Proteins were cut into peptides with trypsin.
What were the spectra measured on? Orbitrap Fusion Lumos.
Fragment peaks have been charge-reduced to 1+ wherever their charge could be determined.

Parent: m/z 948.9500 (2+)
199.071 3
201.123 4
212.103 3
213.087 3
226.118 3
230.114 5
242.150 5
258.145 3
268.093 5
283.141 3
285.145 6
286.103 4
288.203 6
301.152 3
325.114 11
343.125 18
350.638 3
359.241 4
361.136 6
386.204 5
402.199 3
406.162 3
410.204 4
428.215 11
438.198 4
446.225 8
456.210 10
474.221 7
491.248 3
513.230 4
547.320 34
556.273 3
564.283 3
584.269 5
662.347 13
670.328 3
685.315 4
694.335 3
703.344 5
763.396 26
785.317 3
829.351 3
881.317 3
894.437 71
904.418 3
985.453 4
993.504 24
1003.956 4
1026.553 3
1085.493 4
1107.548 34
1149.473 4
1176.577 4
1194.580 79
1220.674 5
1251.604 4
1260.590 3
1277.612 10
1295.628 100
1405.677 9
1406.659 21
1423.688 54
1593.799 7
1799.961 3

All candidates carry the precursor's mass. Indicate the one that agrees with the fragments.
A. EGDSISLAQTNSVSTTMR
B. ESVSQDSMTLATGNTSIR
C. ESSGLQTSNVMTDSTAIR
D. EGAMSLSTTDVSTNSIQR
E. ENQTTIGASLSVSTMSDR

Final answer: C, ESSGLQTSNVMTDSTAIR.

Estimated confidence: very high, 99%
Annotation:
y12 1295.628
y11 1194.580
y8 894.437
y13 1423.688
y10 1107.548
y5 547.320
y7 763.396
y9 993.504
y13-NH3 1406.659
b4-H2O 343.125
y6 662.347
b5-H2O 456.210
y12-H2O 1277.612
y13-H2O 1405.677
a5 446.225
y15 1593.799
b5 474.221
b4 361.136
y2 288.203
b6-H2O 584.269
internal QT 230.114
y13-H2O^2 703.344
internal SGLQ 386.204
internal LQ 242.150
b7-H2O 685.315
y11-H2O 1176.577
b10-H2O 985.453
b3-H2O 286.103
y3 359.241
internal SNV-H2O 283.141
b2-H2O 199.071
internal TSNV 402.199
internal SNV 301.152
internal SGL 258.145
internal QT-H2O 212.103